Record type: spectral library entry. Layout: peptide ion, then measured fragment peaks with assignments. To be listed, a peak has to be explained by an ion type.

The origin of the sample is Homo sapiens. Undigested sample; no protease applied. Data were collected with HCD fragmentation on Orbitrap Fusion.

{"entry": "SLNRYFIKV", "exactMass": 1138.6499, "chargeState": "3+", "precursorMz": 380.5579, "mz": [470.275, 173.129, 86.096, 84.081, 581.284, 526.817, 120.081, 201.124, 271.152, 246.182, 87.055, 136.076, 434.215, 506.334, 384.236, 359.266, 118.086, 229.155, 461.763, 374.885, 374.554, 242.187, 634.331, 112.087, 894.483, 413.253, 781.399, 351.547], "relInt": [100, 95, 41, 40, 18, 15, 15, 14, 12, 12, 10, 8, 7, 4, 4, 4, 4, 4, 3, 3, 3, 2, 2, 2, 2, 2, 2, 2], "annotation": ["y7++", "a2", "Imm-L/I", "Imm-K-NH3", "internal-NRYF", "y8++", "Imm-F", "b2", "internal-NR", "y2", "Imm-N", "Imm-Y", "internal-NRY", "y4", "internal-LNR", "y3", "y1", "y2-NH3", "y7-NH3++", "parent-NH3+++", "parent-H2O+++", "internal-IK", "b5", "Imm-R-NH3", "b7", "y6++", "b6", "y8+++"]}
Confidence in the match: confident, 99%

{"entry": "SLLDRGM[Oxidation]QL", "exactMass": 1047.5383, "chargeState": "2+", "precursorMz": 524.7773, "mz": [86.096, 173.128, 132.102, 848.430, 201.124, 784.432, 735.346, 101.071, 671.348, 459.229, 789.393, 424.720, 831.405, 84.044, 515.771, 917.453, 492.778, 260.161, 243.134, 242.150], "relInt": [100, 84, 58, 45, 33, 23, 19, 18, 14, 13, 13, 10, 9, 9, 8, 7, 6, 6, 6, 5], "annotation": ["Imm-L/I", "a2", "y1", "y7", "b2", "y7-CH4SO", "y6", "Imm-Q", "y6-CH4SO", "b8++", "b7", "y7++", "y7-NH3", "Imm-Q-NH3", "parent-H2O++", "b8", "parent-CH4SO++", "y2", "y2-NH3", "y2-H2O"]}
Confidence in the match: confident, 99%

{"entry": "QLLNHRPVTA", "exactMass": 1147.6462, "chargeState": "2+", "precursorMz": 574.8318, "mz": [566.320, 565.826, 907.512, 794.428, 197.128, 680.384, 214.155, 86.096, 543.325, 224.139, 110.071, 169.133, 242.150, 530.307, 521.298, 745.413, 191.103, 387.224, 84.044, 510.804, 454.259, 471.269, 397.716, 777.401, 294.168, 252.109, 101.071, 112.087, 340.694, 228.133], "relInt": [100, 65, 38, 29, 23, 22, 16, 16, 12, 12, 12, 8, 7, 6, 6, 6, 6, 6, 5, 5, 5, 4, 4, 4, 4, 3, 3, 3, 3, 3], "annotation": ["parent-NH3++", "parent-H2O++", "y8", "y7", "internal-PV", "y6", "a2", "Imm-L/I", "y5", "b2-H2O", "Imm-H", "internal-PV-CO", "b2", "b9++", "b9-H2O++", "b6-NH3", "y2", "y4", "Imm-Q-NH3", "y9++", "y8++", "b8-NH3++", "y7++", "y7-NH3", "internal-HR", "internal-NH", "a1", "Imm-R-NH3", "y6++", "internal-LN"]}
Confidence in the match: confident, 99%

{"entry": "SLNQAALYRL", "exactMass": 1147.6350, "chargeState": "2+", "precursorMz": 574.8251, "mz": [635.388, 706.425, 173.128, 84.044, 948.526, 183.113, 86.096, 834.483, 564.351, 451.267, 474.767, 509.278, 201.123, 136.076, 288.204, 566.308], "relInt": [100, 100, 100, 74, 73, 61, 44, 43, 43, 39, 39, 35, 33, 28, 22, 20], "annotation": ["y5", "y6", "a2", "Imm-Q-NH3", "y8", "b2-H2O", "Imm-L/I", "y7", "y4", "y3", "y8++", "b9++", "b2", "Imm-Y", "y2", "parent-NH3++"]}
Confidence in the match: confident, 99%